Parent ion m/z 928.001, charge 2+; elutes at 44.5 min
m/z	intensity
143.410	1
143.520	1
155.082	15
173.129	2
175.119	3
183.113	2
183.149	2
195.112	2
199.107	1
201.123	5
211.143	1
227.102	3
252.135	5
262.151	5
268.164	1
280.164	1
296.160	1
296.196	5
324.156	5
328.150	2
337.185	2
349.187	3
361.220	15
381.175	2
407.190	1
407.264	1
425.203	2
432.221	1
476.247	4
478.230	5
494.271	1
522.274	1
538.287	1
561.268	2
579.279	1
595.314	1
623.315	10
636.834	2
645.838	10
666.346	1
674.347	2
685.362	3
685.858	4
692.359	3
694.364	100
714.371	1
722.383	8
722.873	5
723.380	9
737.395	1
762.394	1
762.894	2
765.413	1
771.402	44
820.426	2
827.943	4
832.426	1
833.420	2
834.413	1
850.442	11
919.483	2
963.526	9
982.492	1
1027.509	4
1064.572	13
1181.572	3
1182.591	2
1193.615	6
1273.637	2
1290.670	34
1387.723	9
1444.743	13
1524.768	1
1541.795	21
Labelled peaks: y1+ 175.119 | y2+ 262.151 | y3+ 361.220 | y4+ 476.247 | y5+ 623.315 | y6+ 722.383 | y7+ 850.442 | y8+ 963.526 | y9+ 1064.572 | y10+ 1193.615 | y11+ 1290.670 | y11++ 645.838 | y12+ 1387.723 | y12++ 694.364 | y13+ 1444.743 | y13++ 722.873 | y14+ 1541.795 | y14++ 771.402 | y15++ 827.943 | b2+ 201.123 | y7-H2O+ 832.426 | y7-NH3+ 833.420 | y11-NH3+ 1273.637 | y11-H2O++ 636.834 | y12-H2O++ 685.362 | y14-NH3+ 1524.768 | y14-H2O++ 762.394 | y14-NH3++ 762.894 | b2-H2O+ 183.113 | b3-H2O+ 296.196 | a2+ 173.129 | p-NH3++ 919.483 | int(PG) 155.082 | int(IP-CO) 183.149 | int(PP) 195.112 | int(PE-CO) 199.107 | int(IP) 211.143 | int(PE) 227.102 | int(PGP) 252.135 | int(IPG) 268.164 | int(PPE) 324.156 | int(PET) 328.150 | int(PGPP) 349.187 | int(GPPE) 381.175 | int(PPET) 425.203 | int(PGPPE) 478.230 | int(PPETL) 538.287 | int(PGPPET) 579.279 | int(PPETLQ) 666.346 | y12-H2O++ isotope 685.858 | y13++ isotope 723.380
Best hit: ISIPGPPETLQVFDVSR (confident)
PTMs: none
Elemental formula: C84H135N21O26
Share of listed intensity explained: 92%

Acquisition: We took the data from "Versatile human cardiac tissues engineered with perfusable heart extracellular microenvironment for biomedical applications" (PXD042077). The biological source of the sample is Sus scrofa domesticus. Sample details: material: decellularized heart extracellular matrix hydrogel. Cleaved with trypsin. Instrument and fragmentation method: Q Exactive HF, HCD.